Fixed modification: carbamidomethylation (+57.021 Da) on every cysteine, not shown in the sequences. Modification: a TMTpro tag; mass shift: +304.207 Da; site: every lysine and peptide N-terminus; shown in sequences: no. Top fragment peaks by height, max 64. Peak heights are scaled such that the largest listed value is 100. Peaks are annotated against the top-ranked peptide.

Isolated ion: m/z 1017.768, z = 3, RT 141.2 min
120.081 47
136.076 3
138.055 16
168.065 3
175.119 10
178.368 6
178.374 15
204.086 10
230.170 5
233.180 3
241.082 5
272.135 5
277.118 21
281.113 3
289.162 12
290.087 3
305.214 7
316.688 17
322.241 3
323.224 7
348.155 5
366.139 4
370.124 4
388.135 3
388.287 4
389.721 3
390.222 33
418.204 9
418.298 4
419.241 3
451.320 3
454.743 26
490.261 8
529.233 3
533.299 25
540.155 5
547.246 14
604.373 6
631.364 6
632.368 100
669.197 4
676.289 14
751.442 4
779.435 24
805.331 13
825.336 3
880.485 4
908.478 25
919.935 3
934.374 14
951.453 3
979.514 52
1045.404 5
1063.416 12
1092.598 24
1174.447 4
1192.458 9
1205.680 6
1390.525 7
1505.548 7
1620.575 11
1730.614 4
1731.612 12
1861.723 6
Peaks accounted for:
ion	m/z
y1	175.12
y2	289.16
y3	418.20
y4	547.25
y5	676.29
y6	805.33
y7	934.37
y8	1063.42
y9	1192.46
b3	533.30
b4	632.37
b5	779.44
b6	908.48
b7	979.51
b8	1092.60
b9	1205.68
y2-NH3	272.14
y4-H2O	529.23
y8-H2O	1045.40
y9-H2O	1174.45
y11-H3PO4	1390.53
y12-H3PO4	1505.55
y13-H3PO4	1620.58
y15-H3PO4	1861.72
a4	604.37
a5	751.44
a6	880.49
int FE	277.12
int FEA	348.16
int EEE-H2O	370.12
int EEE	388.14
imm. F	120.08
cleaved tag	305.21
Hits: {"GGNVFEALIQDDS(ph)EEEEEEEENR": "high"}
Modified residues: phosphorylation on S13
Molecular formula: C116[13C]7H189N30[15N]2O56P
Backbone bonds with an ion: 16 of 22
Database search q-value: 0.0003
Source protein: ATP-binding cassette sub-family F member 1 (Abcf1, Q6P542)
Precursor neutral mass: 3050.282 Da

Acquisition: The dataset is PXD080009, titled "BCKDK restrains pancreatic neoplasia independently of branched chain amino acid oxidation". The sample originates from Mus musculus. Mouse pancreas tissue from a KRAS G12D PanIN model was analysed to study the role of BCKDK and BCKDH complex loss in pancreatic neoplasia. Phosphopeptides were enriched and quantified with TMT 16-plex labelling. Experimental condition: material: pancreas tissue; extract: phosphopeptide enrichment (Fe-NTA). Digest: trypsin. Fragmentation: HCD; instrument: Orbitrap Fusion Lumos.